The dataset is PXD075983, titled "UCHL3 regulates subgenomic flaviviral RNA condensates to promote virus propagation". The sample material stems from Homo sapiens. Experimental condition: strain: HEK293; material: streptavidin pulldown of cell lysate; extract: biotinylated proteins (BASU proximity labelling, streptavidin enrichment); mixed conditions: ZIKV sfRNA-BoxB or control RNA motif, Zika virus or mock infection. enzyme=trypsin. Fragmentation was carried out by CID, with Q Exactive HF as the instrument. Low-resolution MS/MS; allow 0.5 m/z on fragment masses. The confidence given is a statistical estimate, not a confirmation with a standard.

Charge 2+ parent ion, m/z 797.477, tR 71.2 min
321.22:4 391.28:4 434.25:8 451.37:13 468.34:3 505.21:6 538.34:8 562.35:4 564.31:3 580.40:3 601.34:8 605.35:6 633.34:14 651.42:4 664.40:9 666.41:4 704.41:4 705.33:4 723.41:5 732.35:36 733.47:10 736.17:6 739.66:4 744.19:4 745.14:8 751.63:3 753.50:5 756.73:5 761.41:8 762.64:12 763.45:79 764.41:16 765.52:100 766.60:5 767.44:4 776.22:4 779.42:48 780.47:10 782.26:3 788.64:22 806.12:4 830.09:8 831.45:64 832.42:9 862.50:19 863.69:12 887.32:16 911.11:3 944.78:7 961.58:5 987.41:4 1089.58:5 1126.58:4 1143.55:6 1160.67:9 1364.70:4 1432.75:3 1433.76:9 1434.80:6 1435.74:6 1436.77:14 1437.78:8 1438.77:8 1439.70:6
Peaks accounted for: [(451.37, "y1 +K[+304.2071]"), (538.34, "y2 +S"), (666.41, "y3 +Q"), (763.45, "y4 +P"), (862.50, "y5 +V"), (961.58, "y6 +V"), (1089.58, "y8 +GA"), (1160.67, "y9 +A"), (505.21, "b2 +[+304.2071]-EA"), (562.35, "b3 +G"), (633.34, "b4 +A"), (732.35, "b5 +V"), (831.45, "b6 +V"), (1143.55, "b9 +PQS"), (1126.58, "b9-NH3"), (605.35, "a4"), (704.41, "a5"), (788.64, "prec-H2O²⁺"), (733.47, "b5 iso1"), (764.41, "y4 iso1"), (832.42, "b6 iso1"), (863.69, "y5 iso1")]
Ranking:
1. [+304.2071]-EAGAVVPQSK[+304.2071]	0.99
PTMs: a TMTpro tag on the N-terminus and a TMTpro tag on K10 | Chemical formula: C58[13C]14H122N14[15N]4O21 | Calculated monoisotopic mass: 1592.9383 Da | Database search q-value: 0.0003 | Protein's organism: Homo sapiens